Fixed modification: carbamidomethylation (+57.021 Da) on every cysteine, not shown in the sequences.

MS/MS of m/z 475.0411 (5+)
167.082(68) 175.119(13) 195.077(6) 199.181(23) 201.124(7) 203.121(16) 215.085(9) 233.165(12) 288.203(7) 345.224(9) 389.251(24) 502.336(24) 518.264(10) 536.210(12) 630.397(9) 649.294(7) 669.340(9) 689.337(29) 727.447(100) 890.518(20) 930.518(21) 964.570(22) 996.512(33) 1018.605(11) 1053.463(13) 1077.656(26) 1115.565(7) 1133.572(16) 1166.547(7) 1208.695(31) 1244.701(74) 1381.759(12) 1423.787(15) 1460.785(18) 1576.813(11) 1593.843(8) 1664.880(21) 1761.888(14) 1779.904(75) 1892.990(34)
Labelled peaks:
y1	175.119
y2	288.203
y3	345.224
y9	1018.605
y14	1593.843
y16	1779.904
y17	1892.990
y14-NH3	1576.813
y16-H2O	1761.888
Candidate: IMYALADEQTGCRFSVALGLR - 0.90
Modifications: only the fixed ones; Chemical formula: C103H167N29O31S2; Calculated monoisotopic mass: 2370.1824 Da; Backbone bonds with an ion: 7 of 20; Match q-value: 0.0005; Protein: Type I-F CRISPR-associated helicase Cas3 (WP5S18C02_16650, A0A6S5K8R7); Precursor neutral mass: 2370.169 Da

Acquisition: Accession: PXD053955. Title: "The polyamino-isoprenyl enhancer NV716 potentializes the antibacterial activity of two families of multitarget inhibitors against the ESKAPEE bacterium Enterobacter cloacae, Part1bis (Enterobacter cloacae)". Organism(s): Enterobacter cloacae. Conditions of this sample: strain: ATCC 23355; material: cell lysate; extract: streptavidin enrichment of click-labelled proteins. Cleavage enzyme: trypsin. What were the spectra measured on? Q Exactive Plus. Fragments with a clear isotope pattern were recalculated as singly charged ions.